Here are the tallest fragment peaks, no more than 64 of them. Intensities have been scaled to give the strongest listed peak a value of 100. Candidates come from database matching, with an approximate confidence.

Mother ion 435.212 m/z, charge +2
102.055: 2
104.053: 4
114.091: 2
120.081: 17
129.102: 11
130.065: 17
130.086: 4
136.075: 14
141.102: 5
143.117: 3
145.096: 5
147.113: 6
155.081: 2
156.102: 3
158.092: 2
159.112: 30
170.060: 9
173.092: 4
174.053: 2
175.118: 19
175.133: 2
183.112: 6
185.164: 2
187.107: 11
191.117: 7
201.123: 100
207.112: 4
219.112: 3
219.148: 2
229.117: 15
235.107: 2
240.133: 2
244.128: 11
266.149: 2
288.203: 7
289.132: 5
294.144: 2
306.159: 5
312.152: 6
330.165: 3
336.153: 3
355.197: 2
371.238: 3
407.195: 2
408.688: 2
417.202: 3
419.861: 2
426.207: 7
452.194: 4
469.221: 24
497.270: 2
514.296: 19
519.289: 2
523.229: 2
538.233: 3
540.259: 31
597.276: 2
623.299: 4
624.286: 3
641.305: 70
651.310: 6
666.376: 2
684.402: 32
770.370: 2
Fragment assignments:
104.05 M immonium
136.08 Y immonium
145.10 internal-TA-CO
155.08 internal-TA-H2O
158.09 y1-NH3
173.09 internal-TA
175.12 y1
201.12 a2
207.11 internal-AY-CO
229.12 b2
235.11 internal-AY
289.13 y2-NH3
306.16 y2
312.15 b3-H2O
330.17 b3
336.15 internal-TAY
426.21 prec-H2O++
452.19 y3-NH3
469.22 y3
523.23 y4-NH3
540.26 y4
623.30 y5-H2O
641.31 y5
Possible peptides:
#1 DLTAYMR - 0.99
Modifications: none
Elemental formula: C37H60N10O12S
Cleavages seen: 5 of 6
Neutral mass: 868.409 Da
Order taken from the database: D1-L2

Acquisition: The sample comes from Marchantia polymorpha. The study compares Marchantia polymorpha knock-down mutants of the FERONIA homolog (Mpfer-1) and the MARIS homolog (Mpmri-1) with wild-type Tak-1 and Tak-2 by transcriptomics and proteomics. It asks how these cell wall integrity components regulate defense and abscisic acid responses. Proteolytic enzyme: trypsin. Fragmentation: HCD; instrument: Q Exactive Plus.